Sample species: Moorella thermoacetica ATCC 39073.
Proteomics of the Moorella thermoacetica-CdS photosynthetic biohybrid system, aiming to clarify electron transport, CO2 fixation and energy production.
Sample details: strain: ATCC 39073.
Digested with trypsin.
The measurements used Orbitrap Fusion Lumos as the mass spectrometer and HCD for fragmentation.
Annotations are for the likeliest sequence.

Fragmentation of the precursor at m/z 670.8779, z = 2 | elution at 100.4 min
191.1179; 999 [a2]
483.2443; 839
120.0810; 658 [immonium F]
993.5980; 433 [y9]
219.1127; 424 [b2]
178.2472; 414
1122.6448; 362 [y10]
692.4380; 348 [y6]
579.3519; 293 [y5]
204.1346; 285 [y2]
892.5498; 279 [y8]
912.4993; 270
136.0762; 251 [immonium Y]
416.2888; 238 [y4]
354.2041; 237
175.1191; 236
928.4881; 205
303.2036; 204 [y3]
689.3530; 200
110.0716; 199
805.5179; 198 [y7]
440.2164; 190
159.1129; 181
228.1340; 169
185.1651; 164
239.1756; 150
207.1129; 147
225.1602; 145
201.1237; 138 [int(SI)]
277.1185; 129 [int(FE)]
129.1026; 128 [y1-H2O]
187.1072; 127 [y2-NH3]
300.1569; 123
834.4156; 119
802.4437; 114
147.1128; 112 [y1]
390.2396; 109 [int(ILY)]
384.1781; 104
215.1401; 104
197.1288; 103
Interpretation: AFETSILYLVGK
How sure: very high
Alternatives: none
Elemental formula: C64H101N13O18; Calculated monoisotopic mass: 1339.7388 Da; Precursor mass error: +1.9 ppm; Matched intensity: 56%; Cleavages seen: 10 of 11; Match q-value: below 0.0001; Observed mass: 1339.741 Da; Residues whose order the peaks leave open: A1-F2